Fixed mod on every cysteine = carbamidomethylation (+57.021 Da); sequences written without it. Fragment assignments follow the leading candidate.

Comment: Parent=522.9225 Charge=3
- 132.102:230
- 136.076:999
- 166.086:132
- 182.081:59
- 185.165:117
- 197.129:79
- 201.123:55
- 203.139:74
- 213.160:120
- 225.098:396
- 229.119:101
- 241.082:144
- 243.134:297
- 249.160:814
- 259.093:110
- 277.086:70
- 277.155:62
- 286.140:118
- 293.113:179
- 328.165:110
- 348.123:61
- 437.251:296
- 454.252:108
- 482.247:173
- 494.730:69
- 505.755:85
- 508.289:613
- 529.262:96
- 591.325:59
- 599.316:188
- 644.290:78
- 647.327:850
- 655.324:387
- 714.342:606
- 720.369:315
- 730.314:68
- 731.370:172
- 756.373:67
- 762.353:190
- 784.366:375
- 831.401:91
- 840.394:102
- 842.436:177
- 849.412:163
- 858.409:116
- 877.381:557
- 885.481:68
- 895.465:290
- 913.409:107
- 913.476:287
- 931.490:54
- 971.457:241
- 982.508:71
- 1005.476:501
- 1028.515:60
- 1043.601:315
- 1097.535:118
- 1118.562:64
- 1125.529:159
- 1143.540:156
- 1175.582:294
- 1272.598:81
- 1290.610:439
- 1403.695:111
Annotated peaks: 166.086: y1 +F | 647.327: y5 | 762.353: y6 +D | 877.381: y7 +D | 1005.476: y8 +K | 1118.562: y9 +L | 1175.582: y10 +G | 1290.610: y11 +D | 1403.695: y12 +I | 277.155: b2 +YI | 494.730: y8-NH3++ | 1272.598: y11-H2O | 249.160: a2 | 286.140: internal-IDG | 482.247: internal-TRSH | 136.076: Imm-Y
Peptide call: YIDGLKDDTRSHF
Probability: 99%
PTMs: none
Calculated monoisotopic mass: 1565.7474 Da
Precursor mass error: -1.1 ppm
Cleavages seen: 9 of 12
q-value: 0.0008
Species: Caenorhabditis elegans

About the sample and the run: Material from Caenorhabditis elegans was analysed. Enzymatic digestion was performed using chymotrypsin.